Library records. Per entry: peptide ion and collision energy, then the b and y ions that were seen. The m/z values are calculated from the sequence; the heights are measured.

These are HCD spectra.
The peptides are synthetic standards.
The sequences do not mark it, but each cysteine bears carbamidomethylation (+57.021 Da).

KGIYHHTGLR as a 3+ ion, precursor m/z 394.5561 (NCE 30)
(175.119 370) (y1)
(292.169 506) (y5²⁺)
(345.224 259) (y3)
(360.699 531) (y6²⁺)
(442.230 346) (y7²⁺)
(446.272 1000) (y4)
(447.733 25) (b8²⁺)
(498.772 49) (y8²⁺)
(527.283 654) (y9²⁺)
(583.331 988) (y5)
(599.330 210) (b5)
(720.390 321) (y6)
(883.453 198) (y7)

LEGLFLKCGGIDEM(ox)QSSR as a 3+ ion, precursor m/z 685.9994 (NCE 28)
(175.119 50) (y1)
(243.134 440) (b2)
(262.151 20) (y2)
(300.155 330) (b3)
(312.642 10) (y5²⁺)
(349.183 90) (y3)
(377.163 10) (y6²⁺)
(413.239 80) (b4)
(434.677 20) (y7²⁺)
(477.242 80) (y4)
(560.308 60) (b5)
(624.277 120) (y5)
(628.256 40) (y11²⁺)
(673.392 20) (b6)
(692.303 270) (y12²⁺)
(716.861 50) (b13²⁺)
(748.845 260) (y13²⁺)
(753.320 120) (y6)
(790.378 100) (b14²⁺)
(822.379 510) (y14²⁺)
(868.346 250) (y7)
(878.921 70) (y15²⁺)
(907.432 1000) (y16²⁺)
(971.953 230) (y17²⁺)
(981.431 20) (y8)
(1038.452 40) (y9)
(1075.560 80) (b10)
(1095.474 80) (y10)
(1188.645 20) (b11)
(1255.504 130) (y11)
(1383.599 20) (y12)

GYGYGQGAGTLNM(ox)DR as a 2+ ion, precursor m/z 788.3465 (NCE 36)
(175.119 562) (y1)
(221.092 1000) (b2)
(278.114 828) (b3)
(290.146 125) (y2)
(437.181 125) (y3)
(441.177 47) (b4)
(498.198 47) (b5)
(551.224 297) (y4)
(626.257 16) (b6)
(664.308 219) (y5)
(765.356 125) (y6)
(822.377 531) (y7)
(893.415 188) (y8)
(950.436 609) (y9)
(1078.495 94) (y10)
(1135.516 281) (y11)
(1298.579 16) (y12)
(1355.601 31) (y13)

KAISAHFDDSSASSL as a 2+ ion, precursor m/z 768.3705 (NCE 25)
(132.102 50) (y1)
(219.134 320) (y2)
(306.166 180) (y3)
(313.223 110) (b3)
(471.293 80) (b5)
(580.273 190) (b11²⁺)
(608.352 210) (b6)
(615.791 700) (b12²⁺)
(659.307 1000) (b13²⁺)
(668.804 50) (y13²⁺)
(702.823 750) (b14²⁺)
(755.420 90) (b7)
(870.447 80) (b8)
(928.389 100) (y9)
(985.474 100) (b9)
(1065.448 90) (y10)
(1072.506 80) (b10)
(1159.538 110) (b11)
(1223.517 90) (y12)
(1230.575 170) (b12)
(1317.607 110) (b13)

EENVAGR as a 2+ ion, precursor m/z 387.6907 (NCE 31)
(175.119 180) (y1)
(232.140 430) (y2)
(259.092 30) (b2)
(303.178 1000) (y3)
(402.246 250) (y4)
(516.289 420) (y5)
(645.331 30) (y6)

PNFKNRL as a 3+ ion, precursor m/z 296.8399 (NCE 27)
(132.102 20) (y1)
(212.103 500) (b2)
(265.674 80) (y4²⁺)
(288.203 140) (y2)
(339.208 260) (y5²⁺)
(359.171 90) (b3)
(379.209 60) (b6²⁺)
(396.230 110) (y6²⁺)
(402.246 1000) (y3)
(530.341 760) (y4)
(677.409 230) (y5)

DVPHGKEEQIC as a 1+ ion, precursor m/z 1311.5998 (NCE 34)
(179.048 50) (y1)
(215.103 30) (b2)
(312.155 50) (b3)
(449.214 210) (b4)
(506.236 200) (b5)
(634.331 260) (b6)
(763.373 220) (b7)
(806.371 670) (y6)
(863.393 580) (y7)
(892.416 350) (b8)
(1000.452 240) (y8)
(1020.474 410) (b9)
(1097.504 1000) (y9)
(1133.559 350) (b10)
(1196.573 120) (y10)

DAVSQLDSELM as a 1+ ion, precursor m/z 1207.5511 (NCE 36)
(150.058 30) (y1)
(187.071 530) (b2)
(263.142 100) (y2)
(286.140 1000) (b3)
(373.172 330) (b4)
(501.230 300) (b5)
(614.314 360) (b6)
(707.328 20) (y6)
(729.341 70) (b7)
(816.373 60) (b8)
(945.416 40) (b9)

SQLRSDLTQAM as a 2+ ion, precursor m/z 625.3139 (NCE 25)
(150.058 520) (y1)
(216.098 200) (b2)
(221.095 850) (y2)
(329.182 40) (b3)
(344.175 20) (b6²⁺)
(349.154 210) (y3)
(400.717 70) (b7²⁺)
(450.202 110) (y4)
(451.241 240) (b8²⁺)
(485.283 70) (b4)
(515.270 840) (b9²⁺)
(550.788 1000) (b10²⁺)
(687.342 110) (b6)
(800.426 540) (b7)
(901.474 600) (b8)
(921.446 40) (y8)
(1029.532 990) (b9)
(1034.530 100) (y9)
(1100.569 290) (b10)